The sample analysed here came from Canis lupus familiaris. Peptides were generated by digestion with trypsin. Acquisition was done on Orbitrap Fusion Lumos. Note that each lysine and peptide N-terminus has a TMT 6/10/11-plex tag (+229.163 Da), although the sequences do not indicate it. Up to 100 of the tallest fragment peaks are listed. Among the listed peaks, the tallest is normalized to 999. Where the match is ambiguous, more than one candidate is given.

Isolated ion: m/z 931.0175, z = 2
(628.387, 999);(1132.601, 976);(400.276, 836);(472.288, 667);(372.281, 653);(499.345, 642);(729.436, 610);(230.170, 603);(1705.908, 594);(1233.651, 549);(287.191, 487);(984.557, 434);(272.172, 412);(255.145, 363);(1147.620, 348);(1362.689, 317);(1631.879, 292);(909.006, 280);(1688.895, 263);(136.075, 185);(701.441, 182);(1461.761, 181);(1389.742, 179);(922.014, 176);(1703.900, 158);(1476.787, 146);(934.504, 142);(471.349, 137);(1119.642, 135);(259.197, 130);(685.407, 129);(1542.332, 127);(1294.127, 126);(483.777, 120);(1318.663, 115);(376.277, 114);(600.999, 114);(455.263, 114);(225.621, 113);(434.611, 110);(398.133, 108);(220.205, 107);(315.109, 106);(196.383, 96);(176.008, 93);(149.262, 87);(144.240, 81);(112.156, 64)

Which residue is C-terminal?
The residue is arginine (R).

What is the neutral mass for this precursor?
A neutral mass of 1860.020 Da follows from (m/z − 1.00728) × 2.

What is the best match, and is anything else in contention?
GLVETPTGYIESLPR
Conf.: very strong, 99%

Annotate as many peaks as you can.
136.075 is immonium Y, 230.170 is cleaved tag, 255.145 is y2-NH3, 259.197 is a1, 272.172 is y2, 287.191 is b1, 372.281 is a2, 400.276 is b2, 455.263 is y4-NH3, 471.349 is a3, 472.288 is y4, 499.345 is b3, 628.387 is b4, 701.441 is a5, 729.436 is b5, 922.014 is precursor-H2O^2, 934.504 is y8, 984.557 is b8, 1132.601 is y10, 1147.620 is b9, 1233.651 is y11, 1362.689 is y12, 1389.742 is b11, 1461.761 is y13, 1476.787 is b12